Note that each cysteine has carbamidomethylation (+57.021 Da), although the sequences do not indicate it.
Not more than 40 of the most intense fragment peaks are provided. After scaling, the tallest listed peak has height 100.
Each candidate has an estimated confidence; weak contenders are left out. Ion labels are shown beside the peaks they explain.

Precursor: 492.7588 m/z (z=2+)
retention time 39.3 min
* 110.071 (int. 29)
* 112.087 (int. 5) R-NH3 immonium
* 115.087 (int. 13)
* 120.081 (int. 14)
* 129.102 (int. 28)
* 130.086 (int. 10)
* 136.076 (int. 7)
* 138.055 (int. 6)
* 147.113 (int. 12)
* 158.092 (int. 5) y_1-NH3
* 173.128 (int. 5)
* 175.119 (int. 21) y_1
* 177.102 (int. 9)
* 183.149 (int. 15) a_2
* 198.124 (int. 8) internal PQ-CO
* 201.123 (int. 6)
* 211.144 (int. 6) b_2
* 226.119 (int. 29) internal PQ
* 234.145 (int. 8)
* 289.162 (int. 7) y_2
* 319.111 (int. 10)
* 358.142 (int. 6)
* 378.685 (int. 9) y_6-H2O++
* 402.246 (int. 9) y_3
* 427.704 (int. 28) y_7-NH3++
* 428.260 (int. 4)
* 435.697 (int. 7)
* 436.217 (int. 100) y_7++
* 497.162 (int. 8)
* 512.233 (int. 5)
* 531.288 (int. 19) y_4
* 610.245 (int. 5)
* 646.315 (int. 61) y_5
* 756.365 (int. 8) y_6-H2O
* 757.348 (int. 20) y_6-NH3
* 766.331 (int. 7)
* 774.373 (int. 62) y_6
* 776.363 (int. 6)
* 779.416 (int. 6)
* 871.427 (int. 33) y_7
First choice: IPQDEINR [99%]
Formula: C41H69N13O15 | Share of listed intensity explained: 68% | Backbone bonds with an ion: 7 of 7 | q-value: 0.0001 | Protein: uroporphyrinogen-III C-methyltransferase (cobA, A0A857DLD4) | Taxon: Dehalobacter restrictus

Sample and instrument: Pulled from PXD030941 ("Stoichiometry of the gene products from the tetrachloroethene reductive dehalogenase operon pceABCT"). The sample was prepared from Dehalobacter restrictus. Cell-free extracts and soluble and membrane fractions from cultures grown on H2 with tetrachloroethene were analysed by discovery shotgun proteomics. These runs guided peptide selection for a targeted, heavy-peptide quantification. The digestion used trypsin. Spectra were recorded on Orbitrap Exploris 480 using HCD fragmentation.